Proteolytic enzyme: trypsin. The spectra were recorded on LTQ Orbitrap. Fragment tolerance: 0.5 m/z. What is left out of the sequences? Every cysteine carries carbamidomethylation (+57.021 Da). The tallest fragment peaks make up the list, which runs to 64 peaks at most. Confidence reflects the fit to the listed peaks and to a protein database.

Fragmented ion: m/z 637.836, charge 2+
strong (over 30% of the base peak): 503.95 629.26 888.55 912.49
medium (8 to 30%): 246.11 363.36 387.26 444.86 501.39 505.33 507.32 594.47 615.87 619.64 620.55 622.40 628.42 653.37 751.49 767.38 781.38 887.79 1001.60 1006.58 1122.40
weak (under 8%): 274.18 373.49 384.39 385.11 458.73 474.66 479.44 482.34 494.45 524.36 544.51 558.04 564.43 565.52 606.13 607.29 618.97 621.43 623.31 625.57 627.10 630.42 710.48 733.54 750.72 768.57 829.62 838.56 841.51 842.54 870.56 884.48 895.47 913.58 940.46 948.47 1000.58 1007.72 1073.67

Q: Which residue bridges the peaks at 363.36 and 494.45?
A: Spacing 131.09 -> methionine (M), residue mass 131.04.

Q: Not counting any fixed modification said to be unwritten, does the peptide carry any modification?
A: Yes, it has a heavy SILAC label on K11.

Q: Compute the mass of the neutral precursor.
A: 1273.657 Da, where the mass equals 2 times (m/z − 1.00728).

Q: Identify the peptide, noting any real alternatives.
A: CLIHEGAMPIK(+6.02)
Estimated probability: 0.99

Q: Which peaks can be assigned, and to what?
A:
precursor-H2O++	629.26
y(8)	888.55
b(8)	912.49
y(9)	1001.60
y(6)	622.40
y(7)	751.49
b(4)-NH3	507.32
y(3)	363.36
b(5)	653.37
y(9)++	501.39
a(2)	246.11
b(3)	387.26
b(9)++	505.33
b(7)	781.38
y(8)++	444.86
b(4)	524.36
y(4)	494.45
b(2)	274.18
y(6) isotope	623.31
y(8)-H2O	870.56
b(6)	710.48
y(7)-H2O	733.54
a(8)	884.48
y(10)++	558.04
b(8) isotope	913.58

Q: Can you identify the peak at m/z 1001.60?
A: m/z 1001.60 is due to y(9), that is, the last 9 residues (IHEGAMPIK), charge 1+.

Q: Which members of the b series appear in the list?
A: b2, b3, b4, b5, b6, b7, b8 and b9.

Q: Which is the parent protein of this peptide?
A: Basement membrane-specific heparan sulfate proteoglycan core protein (Hspg2, Q05793), residues 2365 to 2375.